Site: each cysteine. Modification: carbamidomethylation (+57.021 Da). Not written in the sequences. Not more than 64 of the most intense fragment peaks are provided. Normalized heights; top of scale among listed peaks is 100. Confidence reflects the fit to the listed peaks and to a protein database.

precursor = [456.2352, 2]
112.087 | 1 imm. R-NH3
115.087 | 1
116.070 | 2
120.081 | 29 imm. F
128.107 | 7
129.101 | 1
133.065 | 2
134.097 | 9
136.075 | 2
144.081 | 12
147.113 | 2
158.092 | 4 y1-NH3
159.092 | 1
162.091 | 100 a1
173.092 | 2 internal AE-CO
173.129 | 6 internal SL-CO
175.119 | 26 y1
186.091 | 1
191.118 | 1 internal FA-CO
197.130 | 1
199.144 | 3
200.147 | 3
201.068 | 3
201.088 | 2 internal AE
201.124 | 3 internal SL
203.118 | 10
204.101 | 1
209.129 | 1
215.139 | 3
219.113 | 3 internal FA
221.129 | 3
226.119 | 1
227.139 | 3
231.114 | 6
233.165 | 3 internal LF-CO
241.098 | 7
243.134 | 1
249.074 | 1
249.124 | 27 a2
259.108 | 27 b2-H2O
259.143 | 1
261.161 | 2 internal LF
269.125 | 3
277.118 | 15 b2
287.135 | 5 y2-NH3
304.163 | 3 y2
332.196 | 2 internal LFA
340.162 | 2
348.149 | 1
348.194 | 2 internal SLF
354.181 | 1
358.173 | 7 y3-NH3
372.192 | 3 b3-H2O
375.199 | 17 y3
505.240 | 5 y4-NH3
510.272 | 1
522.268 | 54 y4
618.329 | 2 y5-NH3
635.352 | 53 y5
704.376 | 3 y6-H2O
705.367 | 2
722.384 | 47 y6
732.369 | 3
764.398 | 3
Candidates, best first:
1. [Acetyl]-FSLFAER (confidence 85%)
PTMs: acetylation on the N-terminus | Elemental formula: C43H62N10O12 | Bond coverage: 6 of 6 | Taxon: Homo sapiens | Observed mass: 910.456 Da

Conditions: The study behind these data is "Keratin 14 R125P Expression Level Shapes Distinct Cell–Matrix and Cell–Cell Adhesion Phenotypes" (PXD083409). The specimen is from Homo sapiens. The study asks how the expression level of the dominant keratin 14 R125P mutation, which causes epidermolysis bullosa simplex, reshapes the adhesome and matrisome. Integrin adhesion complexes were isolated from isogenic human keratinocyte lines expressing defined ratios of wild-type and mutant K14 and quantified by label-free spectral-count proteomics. Digestion enzyme: trypsin. The measurements were made on Q Exactive HF.